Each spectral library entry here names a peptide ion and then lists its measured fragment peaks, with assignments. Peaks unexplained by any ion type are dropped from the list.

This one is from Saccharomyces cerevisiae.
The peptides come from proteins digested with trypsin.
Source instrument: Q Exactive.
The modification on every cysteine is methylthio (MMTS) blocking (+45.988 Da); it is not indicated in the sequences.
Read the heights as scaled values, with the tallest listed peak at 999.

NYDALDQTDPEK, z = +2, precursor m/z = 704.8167
102.055	69	Imm-E
129.101	335	y1-18
130.086	83	y1-17
136.075	431	Imm-Y
147.112	306	y1
227.101	128	int. PE
250.117	974	a2
261.085	145	b2-17
278.113	487	b2
373.206	999	y3
393.137	250	b3
464.176	112	b4
488.234	94	y4
717.338	128	y6
832.362	495	y7
945.446	263	y8
1016.474	343	y9
1131.513	627	y10
Estimated confidence: 0.99

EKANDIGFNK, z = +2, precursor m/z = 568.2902
84.045	52	Imm-E-18
84.081	347	Imm-K-17
86.097	307	Imm-L/I
87.056	31	Imm-N
102.055	56	a1
120.081	59	Imm-F
129.102	999	y1-18
130.086	79	y1-17
147.112	153	y1
205.097	27	int. GF
240.133	320	b2-18
244.129	34	y2-17
258.144	52	b2
261.155	201	y2
301.113	59	int. AND
311.170	65	b3-18
329.181	61	b3
408.224	60	y3
425.210	18	b4-18
465.243	249	y4
503.766	70	y9^2
540.239	69	b5-18
558.247	24	b5
559.285	114	parent-18^2
578.328	177	y5
693.353	102	y6
807.397	129	y7
878.432	366	y8
Estimated confidence: 0.99

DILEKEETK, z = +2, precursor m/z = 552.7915
84.045	62	Imm-E-18
84.081	352	Imm-K-17
86.097	999	Imm-L/I
102.055	101	Imm-E
129.102	353	y1-18
130.086	107	y1-17
147.112	152	y1
201.123	882	a2
229.118	264	b2
248.160	112	y2
342.200	39	b3
438.736	175	y7^2
500.267	37	int. LEKE
506.244	53	y4
634.338	166	y5
763.382	269	y6
876.463	313	y7
Estimated confidence: 0.99